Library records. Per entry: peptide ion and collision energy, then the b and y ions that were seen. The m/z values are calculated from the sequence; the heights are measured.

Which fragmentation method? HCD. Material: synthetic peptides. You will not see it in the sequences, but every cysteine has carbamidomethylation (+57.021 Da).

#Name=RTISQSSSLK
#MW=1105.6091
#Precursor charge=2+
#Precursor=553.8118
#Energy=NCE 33
m/z | norm. int. | ion
:-: | :-: | :-:
147.113 | 91 | y1
260.197 | 27 | y2
337.185 | 9 | b6 2+
347.229 | 18 | y3
371.240 | 14 | b3
434.261 | 9 | y4
458.272 | 5 | b4
521.293 | 9 | y5
586.331 | 27 | b5
673.363 | 23 | b6
736.384 | 5 | y7
760.395 | 18 | b7
847.427 | 100 | b8
950.515 | 9 | y9
960.511 | 68 | b9

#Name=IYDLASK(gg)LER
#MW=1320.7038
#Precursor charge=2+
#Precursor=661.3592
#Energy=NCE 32
m/z | norm. int. | ion
:-: | :-: | :-:
175.119 | 10 | y1
277.155 | 15 | b2
304.162 | 7 | y2
373.711 | 1 | y5 2+
392.182 | 47 | b3
409.230 | 2 | y6 2+
417.246 | 7 | y3
465.772 | 3 | y7 2+
505.266 | 3 | b4
523.285 | 3 | y8 2+
576.303 | 2 | b5
604.817 | 7 | y9 2+
659.383 | 10 | y4
746.416 | 49 | y5
817.453 | 66 | y6
905.473 | 1 | b7
930.537 | 34 | y7
1045.564 | 100 | y8
1208.627 | 22 | y9

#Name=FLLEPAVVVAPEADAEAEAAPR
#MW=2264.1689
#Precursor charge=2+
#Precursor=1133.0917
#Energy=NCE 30
m/z | norm. int. | ion
:-: | :-: | :-:
261.160 | 39 | b2
272.172 | 7 | y2
343.209 | 4 | y3
374.244 | 16 | b3
414.246 | 9 | y4
503.286 | 14 | b4
543.289 | 2 | y5
613.786 | 3 | y12 2+
614.326 | 8 | y6
671.376 | 5 | b6
743.368 | 1 | y7
770.445 | 10 | b7
814.405 | 23 | y8
869.513 | 7 | b8
881.952 | 2 | y18 2+
929.432 | 2 | y9
968.582 | 2 | b9
1000.469 | 8 | y10
1129.512 | 3 | y11
1226.565 | 100 | y12
1297.602 | 60 | y13
1396.670 | 45 | y14
1495.739 | 37 | y15
1594.807 | 6 | y16
1762.897 | 18 | y18

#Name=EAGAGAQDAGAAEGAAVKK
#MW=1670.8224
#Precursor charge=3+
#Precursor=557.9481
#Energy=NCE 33
m/z | norm. int. | ion
:-: | :-: | :-:
147.113 | 19 | y1
201.087 | 23 | b2
258.108 | 15 | b3
275.208 | 37 | y2
287.190 | 5 | y6 2+
329.146 | 8 | b4
351.711 | 5 | y7 2+
374.276 | 13 | y3
386.167 | 11 | b5
387.229 | 8 | y8 2+
422.748 | 5 | y9 2+
445.313 | 15 | y4
451.259 | 15 | y10 2+
457.204 | 6 | b6
486.777 | 13 | y11 2+
516.350 | 7 | y5
544.291 | 28 | y12 2+
573.372 | 51 | y6
585.263 | 2 | b7
608.320 | 32 | y13 2+
643.839 | 24 | y14 2+
672.349 | 100 | y15 2+
700.290 | 6 | b8
702.414 | 36 | y7
707.868 | 10 | y16 2+
736.379 | 40 | y17 2+
771.327 | 5 | b9
771.897 | 5 | y18 2+
773.452 | 57 | y8
828.348 | 4 | b10
844.489 | 22 | y9
899.385 | 7 | b11
901.510 | 75 | y10
970.422 | 3 | b12
972.547 | 34 | y11
1087.574 | 45 | y12
1215.633 | 6 | y13

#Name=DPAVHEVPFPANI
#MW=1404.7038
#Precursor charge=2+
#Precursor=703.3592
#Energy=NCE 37
m/z | norm. int. | ion
:-: | :-: | :-:
132.102 | 8 | y1
213.087 | 6 | b2
246.145 | 49 | y2
284.124 | 88 | b3
317.182 | 7 | y3
325.151 | 1 | b6 2+
374.685 | 7 | b7 2+
383.193 | 11 | b4
414.235 | 51 | y4
423.211 | 21 | b8 2+
496.745 | 2 | b9 2+
520.251 | 30 | b5
545.272 | 3 | b10 2+
561.303 | 3 | y5
649.294 | 81 | b6
658.356 | 4 | y6
748.362 | 100 | b7
845.415 | 9 | b8
992.484 | 42 | b9
1160.573 | 4 | b11

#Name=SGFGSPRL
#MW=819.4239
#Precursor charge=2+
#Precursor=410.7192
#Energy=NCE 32
m/z | norm. int. | ion
:-: | :-: | :-:
145.061 | 9 | b2
288.203 | 1 | y2
292.129 | 2 | b3
338.692 | 1 | y6 2+
345.172 | 1 | b7 2+
385.256 | 14 | y3
472.288 | 16 | y4
529.309 | 100 | y5
676.378 | 20 | y6
733.399 | 9 | y7

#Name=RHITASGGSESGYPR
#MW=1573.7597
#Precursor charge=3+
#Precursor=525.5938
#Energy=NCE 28
m/z | norm. int. | ion
:-: | :-: | :-:
175.119 | 4 | y1
204.129 | 3 | b3 2+
254.653 | 14 | b4 2+
272.172 | 31 | y2
290.148 | 3 | y5 2+
290.172 | 13 | b5 2+
294.167 | 10 | b2
333.688 | 16 | b6 2+
354.669 | 2 | y6 2+
362.198 | 15 | b7 2+
390.709 | 28 | b8 2+
398.185 | 3 | y7 2+
407.251 | 19 | b3
426.696 | 2 | y8 2+
434.225 | 21 | b9 2+
435.235 | 13 | y3
455.207 | 2 | y9 2+
492.257 | 57 | y4
498.746 | 26 | b10 2+
508.299 | 14 | b4
534.241 | 3 | y11 2+
542.263 | 12 | b11 2+
570.773 | 3 | b12 2+
579.289 | 100 | y5
584.765 | 2 | y12 2+
652.305 | 2 | b13 2+
666.368 | 18 | b6
708.331 | 37 | y6
723.390 | 17 | b7
780.411 | 27 | b8
795.363 | 16 | y7
852.385 | 16 | y8
867.443 | 14 | b9
909.406 | 20 | y9
996.438 | 21 | y10
1067.475 | 4 | y11
1140.539 | 3 | b12

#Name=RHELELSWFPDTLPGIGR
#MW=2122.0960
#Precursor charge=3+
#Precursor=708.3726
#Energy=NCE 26
m/z | norm. int. | ion
:-: | :-: | :-:
175.119 | 2 | y1
232.140 | 3 | y2
250.153 | 5 | y5 2+
389.714 | 4 | b6 2+
402.246 | 2 | y4
433.230 | 6 | b7 2+
463.259 | 55 | y9 2+
499.299 | 38 | y5
526.270 | 12 | b8 2+
536.793 | 17 | y10 2+
599.804 | 14 | b9 2+
612.383 | 5 | y6
665.337 | 5 | b5
713.430 | 10 | y7
756.367 | 4 | b12 2+
778.421 | 6 | b6
812.910 | 2 | b13 2+
828.457 | 9 | y8
865.453 | 19 | b7
925.510 | 100 | y9
1051.532 | 30 | b8
1072.579 | 8 | y10
1198.600 | 31 | b9

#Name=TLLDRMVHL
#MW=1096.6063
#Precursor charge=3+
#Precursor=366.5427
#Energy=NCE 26
m/z | norm. int. | ion
:-: | :-: | :-:
132.102 | 4 | y1
215.139 | 8 | b2
269.161 | 14 | y2
328.189 | 5 | y5 2+
385.703 | 19 | y6 2+
442.245 | 100 | y7 2+
443.250 | 9 | b4
498.787 | 34 | y8 2+
655.371 | 1 | y5
730.392 | 2 | b6
770.398 | 8 | y6
829.460 | 1 | b7
883.482 | 2 | y7

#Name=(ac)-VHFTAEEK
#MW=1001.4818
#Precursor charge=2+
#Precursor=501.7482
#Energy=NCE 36
m/z | norm. int. | ion
:-: | :-: | :-:
147.113 | 50 | y1
276.155 | 41 | y2
279.145 | 100 | b2
405.198 | 10 | y3
426.214 | 23 | b3
431.209 | 68 | y7 2+
476.235 | 16 | y4
527.261 | 18 | b4
577.283 | 37 | y5
598.298 | 10 | b5
724.351 | 60 | y6
727.341 | 12 | b6
861.410 | 8 | y7

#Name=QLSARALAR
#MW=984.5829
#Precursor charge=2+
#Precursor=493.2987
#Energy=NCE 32
m/z | norm. int. | ion
:-: | :-: | :-:
175.119 | 100 | y1
242.150 | 18 | b2
246.156 | 14 | y2
329.211 | 7 | y6 2+
359.240 | 11 | y3
372.727 | 8 | y7 2+
406.243 | 3 | b8 2+
429.269 | 8 | y8 2+
430.277 | 39 | y4
556.320 | 6 | b5
586.378 | 1 | y5
627.357 | 3 | b6
657.415 | 3 | y6
740.441 | 11 | b7
744.448 | 19 | y7
811.478 | 46 | b8
857.532 | 1 | y8

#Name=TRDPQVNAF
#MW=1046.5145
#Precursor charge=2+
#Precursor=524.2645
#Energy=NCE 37
m/z | norm. int. | ion
:-: | :-: | :-:
166.086 | 46 | y1
235.622 | 1 | b4 2+
237.123 | 16 | y2
258.156 | 8 | b2
299.651 | 15 | b5 2+
349.185 | 3 | b6 2+
351.166 | 2 | y3
373.183 | 39 | b3
406.206 | 2 | b7 2+
441.725 | 9 | b8 2+
470.236 | 7 | b4
598.294 | 100 | b5
697.363 | 32 | b6
811.406 | 35 | b7
882.443 | 8 | b8